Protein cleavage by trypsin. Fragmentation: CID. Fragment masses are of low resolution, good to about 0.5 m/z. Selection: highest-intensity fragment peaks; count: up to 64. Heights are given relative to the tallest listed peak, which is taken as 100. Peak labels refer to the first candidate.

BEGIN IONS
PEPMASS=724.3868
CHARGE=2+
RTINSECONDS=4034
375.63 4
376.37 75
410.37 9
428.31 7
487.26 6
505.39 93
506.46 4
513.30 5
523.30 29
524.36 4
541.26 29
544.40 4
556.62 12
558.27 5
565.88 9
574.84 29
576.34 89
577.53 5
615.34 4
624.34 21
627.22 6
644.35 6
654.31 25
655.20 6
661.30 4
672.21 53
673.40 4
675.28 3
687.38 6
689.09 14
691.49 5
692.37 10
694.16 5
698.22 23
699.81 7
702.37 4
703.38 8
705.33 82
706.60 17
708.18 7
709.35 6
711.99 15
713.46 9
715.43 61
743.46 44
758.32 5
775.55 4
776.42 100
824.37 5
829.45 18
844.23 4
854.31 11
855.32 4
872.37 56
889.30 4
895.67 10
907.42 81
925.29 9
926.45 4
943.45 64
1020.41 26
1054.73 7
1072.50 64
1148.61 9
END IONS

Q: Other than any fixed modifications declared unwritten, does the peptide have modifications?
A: Yes. Modification list: a TMT 6/10/11-plex tag on K11.

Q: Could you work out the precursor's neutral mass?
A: By the relation M = (m/z − 1.00728) × 2, M is 1446.759 Da.

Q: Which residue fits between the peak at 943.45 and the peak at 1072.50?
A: The gap comes to 129.05. The residue that fits is glutamate (E), residue mass 129.04.

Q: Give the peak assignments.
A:
ion	m/z
y5	776.42
y2	505.39
y3	576.34
y4	705.33
y6	907.42
y1	376.37
b10	1072.50
b9	943.45
precursor-H2O 2+	715.43
b8	872.37
b6	672.21
b7	743.46
b5	541.26
y8 2+	574.84
b5-H2O	523.30
y7	1020.41
b6-H2O	654.31
y9 2+	624.34
b8-H2O	854.31
y8-H2O 2+	565.88
y8	1148.61
b4	428.31
y4-H2O	687.38
y2-H2O	487.26
a6	644.35
y3 13C	577.53
y3-H2O	558.27
a5	513.30
y5-H2O	758.32
y2 13C	506.46
b6 13C	673.40

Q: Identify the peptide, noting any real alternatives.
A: {"EAVQLMAEAEK[TMT6plex]": "high, 99%"}

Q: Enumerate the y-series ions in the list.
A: y1, y2, y3, y4, y5, y6, y7, y8 and y9.

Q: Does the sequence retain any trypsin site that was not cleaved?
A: No missed sites.